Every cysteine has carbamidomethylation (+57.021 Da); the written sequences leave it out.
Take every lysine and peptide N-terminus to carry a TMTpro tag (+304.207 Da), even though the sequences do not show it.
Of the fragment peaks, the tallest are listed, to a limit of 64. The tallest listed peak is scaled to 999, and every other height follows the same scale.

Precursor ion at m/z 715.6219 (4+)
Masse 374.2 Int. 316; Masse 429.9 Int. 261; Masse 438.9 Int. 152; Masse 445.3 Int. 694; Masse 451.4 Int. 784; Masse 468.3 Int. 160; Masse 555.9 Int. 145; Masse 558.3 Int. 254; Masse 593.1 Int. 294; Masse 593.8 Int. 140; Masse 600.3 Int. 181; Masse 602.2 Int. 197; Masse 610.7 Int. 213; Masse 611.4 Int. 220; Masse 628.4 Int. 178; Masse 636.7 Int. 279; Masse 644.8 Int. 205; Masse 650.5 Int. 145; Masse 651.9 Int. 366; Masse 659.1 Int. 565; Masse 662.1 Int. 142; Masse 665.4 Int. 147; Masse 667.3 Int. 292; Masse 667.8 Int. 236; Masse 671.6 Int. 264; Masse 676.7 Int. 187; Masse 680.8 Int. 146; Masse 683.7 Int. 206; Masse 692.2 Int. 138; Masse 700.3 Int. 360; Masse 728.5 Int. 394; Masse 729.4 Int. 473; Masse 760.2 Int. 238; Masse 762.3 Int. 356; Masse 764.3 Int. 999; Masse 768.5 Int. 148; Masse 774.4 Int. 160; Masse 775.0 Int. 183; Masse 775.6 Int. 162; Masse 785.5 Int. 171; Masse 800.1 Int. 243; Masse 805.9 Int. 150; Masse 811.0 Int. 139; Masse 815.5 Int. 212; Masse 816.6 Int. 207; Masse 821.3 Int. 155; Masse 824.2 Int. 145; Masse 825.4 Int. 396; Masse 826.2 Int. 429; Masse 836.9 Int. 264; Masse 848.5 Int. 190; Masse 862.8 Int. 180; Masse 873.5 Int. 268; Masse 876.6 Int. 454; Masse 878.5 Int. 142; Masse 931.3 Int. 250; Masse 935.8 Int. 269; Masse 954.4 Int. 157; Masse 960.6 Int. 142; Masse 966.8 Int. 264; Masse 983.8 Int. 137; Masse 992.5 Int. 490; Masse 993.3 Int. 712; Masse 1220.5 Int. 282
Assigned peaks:
- y(3) +AQR, 374.2
- y(4) +A, 445.3
- y(5) +L, 558.3
- y(7) +GL, 728.5
- y(8) +S, 815.5
- y(15)^2, 700.3
- y(16)^2 +Q, 764.3
- y(19)^2 +DDI, 935.8
- y(20)^2 +N, 992.5
- b(1) +Y, 468.3
- b(2) +C, 628.4
- b(3) +T, 729.4
- b(4) +F, 876.6
- b(7) +NDD, 1220.5
- b(14)^2, 931.3
- b(15)^2 +A, 966.8
- b(12)-H2O^2, 836.9
- a(2), 600.3
- a(4), 848.5
- y(14)^2 or y(6), 671.6
Best hit: YCTFNDDIQGTAAVALSGLLAAQR, probability 0.99
Mods: only the fixed ones
Molecular formula: C118[13C]7H200N32[15N]2O40S
Precursor mass error: +1.0 ppm
Explained intensity: 40%
Bonds covered: 15 of 23
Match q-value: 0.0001
From protein: NAD-dependent malic enzyme, mitochondrial (Me2, Q99KE1)
Position in protein: 273-296
Organism: Mus musculus
Measured neutral mass: 2858.458 Da

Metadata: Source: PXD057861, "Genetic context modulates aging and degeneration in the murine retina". The sample was prepared from Mus musculus. Sample conditions: material: retina; mixed conditions: nine mouse strains at 4, 12 and 18 months, both sexes, plus pooled carrier channel. The digesting enzyme was trypsin. Acquisition: CID on Orbitrap Eclipse. Fragment masses are of low resolution, good to about 0.5 m/z.